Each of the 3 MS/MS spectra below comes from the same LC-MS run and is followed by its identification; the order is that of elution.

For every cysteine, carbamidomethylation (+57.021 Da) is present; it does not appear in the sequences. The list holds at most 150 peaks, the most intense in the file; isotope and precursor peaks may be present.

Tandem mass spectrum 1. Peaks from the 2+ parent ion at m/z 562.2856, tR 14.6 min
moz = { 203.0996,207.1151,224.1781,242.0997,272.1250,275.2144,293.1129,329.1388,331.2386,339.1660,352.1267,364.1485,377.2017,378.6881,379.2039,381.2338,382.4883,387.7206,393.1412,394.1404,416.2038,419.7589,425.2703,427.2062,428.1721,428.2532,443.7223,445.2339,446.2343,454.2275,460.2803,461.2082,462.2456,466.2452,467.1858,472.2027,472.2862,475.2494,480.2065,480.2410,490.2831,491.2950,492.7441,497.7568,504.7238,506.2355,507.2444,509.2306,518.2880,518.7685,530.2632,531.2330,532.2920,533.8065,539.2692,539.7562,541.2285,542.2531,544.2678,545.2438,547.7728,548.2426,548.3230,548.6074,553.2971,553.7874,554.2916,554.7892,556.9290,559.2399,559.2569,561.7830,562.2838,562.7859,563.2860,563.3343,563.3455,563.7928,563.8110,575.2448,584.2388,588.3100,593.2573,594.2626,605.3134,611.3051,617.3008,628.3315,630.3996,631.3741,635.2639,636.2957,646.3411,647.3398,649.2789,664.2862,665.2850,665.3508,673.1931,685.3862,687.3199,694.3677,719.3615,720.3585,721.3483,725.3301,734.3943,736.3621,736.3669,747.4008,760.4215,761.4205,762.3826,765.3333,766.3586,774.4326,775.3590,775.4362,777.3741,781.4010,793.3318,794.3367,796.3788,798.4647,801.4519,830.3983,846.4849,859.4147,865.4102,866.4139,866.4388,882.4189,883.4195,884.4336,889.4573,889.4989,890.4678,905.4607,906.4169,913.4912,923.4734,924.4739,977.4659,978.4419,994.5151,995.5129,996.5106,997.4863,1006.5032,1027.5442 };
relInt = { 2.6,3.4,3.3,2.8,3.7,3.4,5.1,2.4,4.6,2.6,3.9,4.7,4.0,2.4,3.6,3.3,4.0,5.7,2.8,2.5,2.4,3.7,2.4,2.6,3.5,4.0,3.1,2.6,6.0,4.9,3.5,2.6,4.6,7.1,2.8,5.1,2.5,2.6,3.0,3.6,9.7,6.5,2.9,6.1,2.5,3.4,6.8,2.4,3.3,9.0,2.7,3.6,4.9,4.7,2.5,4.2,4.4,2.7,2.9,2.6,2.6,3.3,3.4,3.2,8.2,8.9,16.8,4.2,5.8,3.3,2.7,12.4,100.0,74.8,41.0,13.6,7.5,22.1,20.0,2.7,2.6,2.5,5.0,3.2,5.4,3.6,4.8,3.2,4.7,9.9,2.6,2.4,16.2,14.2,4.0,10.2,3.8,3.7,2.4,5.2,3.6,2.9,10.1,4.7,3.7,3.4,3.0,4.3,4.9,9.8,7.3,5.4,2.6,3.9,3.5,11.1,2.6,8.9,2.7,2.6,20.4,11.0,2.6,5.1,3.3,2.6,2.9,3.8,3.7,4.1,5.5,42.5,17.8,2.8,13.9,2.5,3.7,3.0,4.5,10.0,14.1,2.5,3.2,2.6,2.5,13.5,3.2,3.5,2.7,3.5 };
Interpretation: SFDKDAEIAK
Posterior probability: 99%
Backbone bonds with an ion: 9 of 9 | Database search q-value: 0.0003
Matched peaks: 562.2838 = p(2+) | 562.7859 = p(2+) M+1 | 563.2860 = p(2+) M+2 | 563.7928 = p(2+) M+3 | 793.3318 = b7 | 646.3411 = y6 | 889.4573 = y8 | 774.4326 = y7 | 794.3367 = b7 M+1 | 664.2862 = b6 | 518.7685 = y9(2+) | 775.4362 = y7 M+1 | 387.7206 = y7(2+) | 593.2573 = b5 | 331.2386 = y3 | 906.4169 = b8 | 665.2850 = b6 M+1 | 890.4678 = y8 M+1 | 379.2039 = y7-NH3(2+) | 460.2803 = y4 | 207.1151 = a2 | 628.3315 = y6-H2O | 977.4659 = b9 | 594.2626 = b5 M+1 | 575.2448 = b5-H2O | 461.2082 = b4-NH3 | 445.2339 = y8(2+) | 636.2957 = a6
Further peaks fit a co-eluting peptide: KIYNDLETK, charge 2, m/z 562.30; its peaks: 377.2017 = y3 | 490.2831 = y4 | 605.3134 = y5 | 747.4008 = b6 | 882.4189 = y7

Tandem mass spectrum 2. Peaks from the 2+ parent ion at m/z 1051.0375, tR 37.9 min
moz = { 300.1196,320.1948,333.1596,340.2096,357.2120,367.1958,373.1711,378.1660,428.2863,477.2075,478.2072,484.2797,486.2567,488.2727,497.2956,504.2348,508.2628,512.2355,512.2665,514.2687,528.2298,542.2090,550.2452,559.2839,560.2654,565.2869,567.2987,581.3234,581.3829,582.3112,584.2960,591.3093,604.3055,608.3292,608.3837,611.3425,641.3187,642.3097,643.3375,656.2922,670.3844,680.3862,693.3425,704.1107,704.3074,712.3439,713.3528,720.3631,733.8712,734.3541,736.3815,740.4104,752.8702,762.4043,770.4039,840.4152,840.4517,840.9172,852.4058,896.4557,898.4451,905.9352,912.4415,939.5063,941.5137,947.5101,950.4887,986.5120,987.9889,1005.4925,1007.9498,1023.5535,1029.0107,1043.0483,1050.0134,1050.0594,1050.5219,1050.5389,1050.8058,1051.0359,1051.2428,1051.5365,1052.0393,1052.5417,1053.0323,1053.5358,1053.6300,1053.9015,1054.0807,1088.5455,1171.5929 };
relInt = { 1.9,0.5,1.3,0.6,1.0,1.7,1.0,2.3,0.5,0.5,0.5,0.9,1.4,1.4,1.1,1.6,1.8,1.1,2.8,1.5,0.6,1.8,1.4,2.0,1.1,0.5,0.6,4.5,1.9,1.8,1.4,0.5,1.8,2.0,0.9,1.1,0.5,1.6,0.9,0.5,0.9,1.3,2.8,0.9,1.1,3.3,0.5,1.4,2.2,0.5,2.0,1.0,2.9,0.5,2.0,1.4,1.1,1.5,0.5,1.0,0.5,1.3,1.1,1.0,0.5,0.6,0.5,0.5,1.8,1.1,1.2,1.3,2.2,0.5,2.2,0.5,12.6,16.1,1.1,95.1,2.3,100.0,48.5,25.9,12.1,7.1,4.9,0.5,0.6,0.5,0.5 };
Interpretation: GVISELYGKEEESVGTYIK
Posterior probability: 90%
Backbone bonds with an ion: 7 of 18 | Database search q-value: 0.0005
Matched peaks: 581.3234 = y5 | 486.2567 = b5 | 680.3862 = y6 | 912.4415 = b17-H2O(2+) | 357.2120 = b4 | 896.4557 = y8 | 947.5101 = b9 | 762.4043 = b7

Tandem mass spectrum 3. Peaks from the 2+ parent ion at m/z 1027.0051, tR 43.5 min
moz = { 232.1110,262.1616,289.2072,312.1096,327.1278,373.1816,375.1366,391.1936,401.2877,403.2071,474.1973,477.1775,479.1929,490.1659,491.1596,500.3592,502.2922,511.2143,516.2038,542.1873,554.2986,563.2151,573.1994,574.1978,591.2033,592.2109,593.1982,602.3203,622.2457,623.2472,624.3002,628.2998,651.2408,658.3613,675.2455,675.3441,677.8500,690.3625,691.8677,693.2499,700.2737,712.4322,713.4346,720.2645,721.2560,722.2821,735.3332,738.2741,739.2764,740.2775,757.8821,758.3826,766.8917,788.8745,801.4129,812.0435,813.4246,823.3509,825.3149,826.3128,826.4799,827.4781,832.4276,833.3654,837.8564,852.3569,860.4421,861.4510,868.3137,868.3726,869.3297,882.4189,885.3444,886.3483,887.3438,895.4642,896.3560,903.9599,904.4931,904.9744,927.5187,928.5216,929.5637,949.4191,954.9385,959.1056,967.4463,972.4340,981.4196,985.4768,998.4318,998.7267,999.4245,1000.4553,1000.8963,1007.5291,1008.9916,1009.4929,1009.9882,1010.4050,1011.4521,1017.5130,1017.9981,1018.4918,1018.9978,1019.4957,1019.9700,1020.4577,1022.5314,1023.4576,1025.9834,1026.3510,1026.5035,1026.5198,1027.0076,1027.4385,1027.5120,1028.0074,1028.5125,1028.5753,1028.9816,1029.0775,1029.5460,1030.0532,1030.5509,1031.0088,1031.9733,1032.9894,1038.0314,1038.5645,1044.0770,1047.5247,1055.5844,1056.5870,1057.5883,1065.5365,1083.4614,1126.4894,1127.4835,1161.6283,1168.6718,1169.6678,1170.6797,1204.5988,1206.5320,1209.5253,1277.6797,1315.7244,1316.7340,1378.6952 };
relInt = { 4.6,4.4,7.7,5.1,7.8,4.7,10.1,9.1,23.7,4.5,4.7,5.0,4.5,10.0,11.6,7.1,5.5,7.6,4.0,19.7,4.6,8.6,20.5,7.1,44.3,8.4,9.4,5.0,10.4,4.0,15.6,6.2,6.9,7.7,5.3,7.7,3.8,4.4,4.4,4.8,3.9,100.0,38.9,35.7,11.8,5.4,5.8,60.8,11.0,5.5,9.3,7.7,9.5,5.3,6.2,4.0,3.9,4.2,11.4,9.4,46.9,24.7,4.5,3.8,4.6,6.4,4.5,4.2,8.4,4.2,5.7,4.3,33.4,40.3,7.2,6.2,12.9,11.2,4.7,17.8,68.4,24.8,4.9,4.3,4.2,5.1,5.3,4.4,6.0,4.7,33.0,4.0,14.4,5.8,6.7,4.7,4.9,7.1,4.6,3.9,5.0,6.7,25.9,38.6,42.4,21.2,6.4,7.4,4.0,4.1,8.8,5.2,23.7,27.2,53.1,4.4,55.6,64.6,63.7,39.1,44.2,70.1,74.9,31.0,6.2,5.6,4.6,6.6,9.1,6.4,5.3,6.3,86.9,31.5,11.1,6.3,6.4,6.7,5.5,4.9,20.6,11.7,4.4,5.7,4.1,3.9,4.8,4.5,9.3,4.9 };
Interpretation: DMQDTFFIQTNPDVLLR
Posterior probability: 99%
Backbone bonds with an ion: 12 of 16 | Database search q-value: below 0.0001
Matched peaks: 712.4322 = y6 | 1055.5844 = y9 | 927.5187 = y8 | 1028.0074 = p(2+) M+2 | 1028.5125 = p(2+) M+3 | 738.2741 = b6 | 1027.5120 = p(2+) M+1 | 1027.0076 = p(2+) | 826.4799 = y7 | 591.2033 = b5 | 1018.9978 = p-NH3(2+) M+1 | 713.4346 = y6 M+1 | 1018.4918 = p-NH3(2+) | 720.2645 = b6-H2O | 885.3444 = b7 | 998.4318 = b8 | 1056.5870 = y9 M+1 | 1017.9981 = p-H2O(2+) | 928.5216 = y8 M+1 | 827.4781 = y7 M+1 | 401.2877 = y3 | 1019.4957 = p-NH3(2+) M+2 | 1168.6718 = y10 | 573.1994 = b5-H2O | 721.2560 = b6-NH3 | 1169.6678 = y10 M+1 | 903.9599 = y15(2+) | 1057.5883 = y9 M+2 | 739.2764 = b6 M+1 | 375.1366 = b3 | 490.1659 = b4 | 563.2151 = a5 | 592.2109 = b5 M+1 | 868.3137 = b7-NH3 | 327.1278 = internal-NPD | 658.3613 = y11(2+) | 500.3592 = y4 | 574.1978 = b5-H2O M+1 | 1126.4894 = b9 | 1038.5645 = y9-NH3 | 895.4642 = y15-NH3(2+) | 981.4196 = b8-NH3 | 740.2775 = b6 M+2 | 1127.4835 = b9 M+1 | 1315.7244 = y11 | 1170.6797 = y10 M+2 | 1209.5253 = b10-H2O

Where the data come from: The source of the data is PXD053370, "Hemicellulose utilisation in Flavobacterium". Organism(s): Flavobacterium sp. F52. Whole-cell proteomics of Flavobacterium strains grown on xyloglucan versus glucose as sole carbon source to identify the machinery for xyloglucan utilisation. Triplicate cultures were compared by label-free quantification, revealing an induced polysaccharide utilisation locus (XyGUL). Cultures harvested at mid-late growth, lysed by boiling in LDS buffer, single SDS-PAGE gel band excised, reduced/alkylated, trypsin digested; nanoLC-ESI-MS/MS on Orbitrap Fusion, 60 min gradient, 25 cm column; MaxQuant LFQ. Conditions of this sample: strain: DSM2064 (UW101); material: whole cells; medium: minimal A medium with xyloglucan. The protein sample was treated with trypsin for digestion. The measurements were made on Orbitrap Fusion.